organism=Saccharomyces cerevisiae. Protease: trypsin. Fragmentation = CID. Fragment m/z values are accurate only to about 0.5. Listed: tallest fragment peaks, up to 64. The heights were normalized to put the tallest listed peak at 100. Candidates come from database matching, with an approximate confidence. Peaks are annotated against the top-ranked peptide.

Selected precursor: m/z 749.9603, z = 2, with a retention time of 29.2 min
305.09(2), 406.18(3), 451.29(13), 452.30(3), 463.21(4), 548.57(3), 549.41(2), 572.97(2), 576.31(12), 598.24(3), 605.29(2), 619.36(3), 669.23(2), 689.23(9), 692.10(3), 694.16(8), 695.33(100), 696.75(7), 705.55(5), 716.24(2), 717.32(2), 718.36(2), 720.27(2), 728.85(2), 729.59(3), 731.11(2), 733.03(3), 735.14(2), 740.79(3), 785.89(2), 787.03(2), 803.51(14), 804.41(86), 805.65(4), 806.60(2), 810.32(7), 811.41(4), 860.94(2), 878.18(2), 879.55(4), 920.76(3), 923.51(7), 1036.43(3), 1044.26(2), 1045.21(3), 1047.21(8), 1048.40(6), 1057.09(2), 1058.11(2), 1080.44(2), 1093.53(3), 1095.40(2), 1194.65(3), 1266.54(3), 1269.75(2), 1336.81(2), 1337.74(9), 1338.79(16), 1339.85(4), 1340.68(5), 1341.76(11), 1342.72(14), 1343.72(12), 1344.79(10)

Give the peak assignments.
451.29 (y1 +K[iTRAQ8plex]) | 598.24 (y2 +F) | 695.33 (y3 +P) | 810.32 (y4 +D) | 923.51 (y5 +I) | 1093.53 (y7 +GI) | 406.18 (b1 +[iTRAQ8plex]-T) | 463.21 (b2 +G) | 576.31 (b3 +I) | 689.23 (b4 +I) | 804.41 (b5 +D) | 452.30 (y1 isotope) | 811.41 (y4 isotope)

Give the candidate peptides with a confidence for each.
[iTRAQ8plex]-TGIIDPFK[iTRAQ8plex] (confidence 0.99)

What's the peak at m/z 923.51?
The peak at m/z 923.51 is y5: the last 5 residues (IDPFK), charge 1+.